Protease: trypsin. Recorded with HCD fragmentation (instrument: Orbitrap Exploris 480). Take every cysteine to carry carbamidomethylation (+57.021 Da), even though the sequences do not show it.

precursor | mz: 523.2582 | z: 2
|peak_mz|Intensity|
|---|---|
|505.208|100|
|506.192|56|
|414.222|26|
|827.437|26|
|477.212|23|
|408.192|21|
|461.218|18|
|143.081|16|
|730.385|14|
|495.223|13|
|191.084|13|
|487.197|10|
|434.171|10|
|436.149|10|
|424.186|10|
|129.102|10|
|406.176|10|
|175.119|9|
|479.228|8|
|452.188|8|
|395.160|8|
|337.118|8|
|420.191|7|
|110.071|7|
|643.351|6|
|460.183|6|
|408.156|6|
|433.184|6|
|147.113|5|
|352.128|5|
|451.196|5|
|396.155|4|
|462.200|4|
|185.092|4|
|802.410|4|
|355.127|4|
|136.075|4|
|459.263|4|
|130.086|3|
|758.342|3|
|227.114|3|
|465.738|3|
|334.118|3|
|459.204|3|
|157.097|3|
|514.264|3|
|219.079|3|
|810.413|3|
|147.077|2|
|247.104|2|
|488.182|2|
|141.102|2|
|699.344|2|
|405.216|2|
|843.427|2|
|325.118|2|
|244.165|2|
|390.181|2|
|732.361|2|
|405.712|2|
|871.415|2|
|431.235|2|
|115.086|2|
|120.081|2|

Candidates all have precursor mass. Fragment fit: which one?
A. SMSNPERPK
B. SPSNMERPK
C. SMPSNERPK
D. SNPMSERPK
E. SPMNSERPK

Select C (SMPSNERPK). Compare the matched b and y ions: 5 for A, 3 for B, 7 for C, 2 for D and 4 for E.

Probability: 0.98
Peaks accounted for: 129.102: y1-H2O | 130.086: y1-NH3 | 147.113: y1 | 191.084: a2 | 219.079: b2 | 244.165: y2 | 405.216: y7-H2O²⁺ | 405.712: y7-NH3²⁺ | 414.222: y7²⁺ | 643.351: y5 | 730.385: y6 | 810.413: y7-NH3 | 827.437: y7